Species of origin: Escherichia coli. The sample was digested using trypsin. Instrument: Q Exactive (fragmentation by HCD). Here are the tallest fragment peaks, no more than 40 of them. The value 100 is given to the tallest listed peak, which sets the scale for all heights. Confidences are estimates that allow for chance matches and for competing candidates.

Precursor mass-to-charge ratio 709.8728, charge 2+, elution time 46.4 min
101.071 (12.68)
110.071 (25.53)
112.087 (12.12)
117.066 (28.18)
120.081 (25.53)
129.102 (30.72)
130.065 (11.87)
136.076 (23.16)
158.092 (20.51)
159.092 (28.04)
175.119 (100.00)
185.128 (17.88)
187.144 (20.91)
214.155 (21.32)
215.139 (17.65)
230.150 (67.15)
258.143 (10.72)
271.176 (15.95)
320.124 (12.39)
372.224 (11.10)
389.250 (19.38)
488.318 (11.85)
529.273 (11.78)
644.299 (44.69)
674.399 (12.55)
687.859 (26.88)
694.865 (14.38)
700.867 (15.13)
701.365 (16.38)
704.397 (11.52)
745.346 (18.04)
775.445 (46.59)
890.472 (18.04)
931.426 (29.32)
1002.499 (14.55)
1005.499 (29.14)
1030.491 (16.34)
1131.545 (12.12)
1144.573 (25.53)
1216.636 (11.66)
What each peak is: y1 +R 175.119, y3 +TL 389.250, y4 +V 488.318, y5 +W 674.399, y6 +T 775.445, y7 +D 890.472, y8 +D 1005.499, b2 +[Carbamidomethyl]-SL 258.143, b4 +RD 529.273, b5 +D 644.299, b6 +T 745.346, b7 +W 931.426, b8 +V 1030.491, b9 +T 1131.545, y1-NH3 158.092, y2-NH3 271.176, y3-NH3 372.224, y9-NH3 1144.573, a1 117.066, a2 230.150, a8 1002.499, p-H2O²⁺ 700.867, p-NH3²⁺ 701.365, int. TL-CO 187.144, int. TL 215.139, Imm-R-NH3 112.087, Imm-W 159.092
Leading candidate: [Carbamidomethyl]-SLRDDTWVTLR
Probability: 75%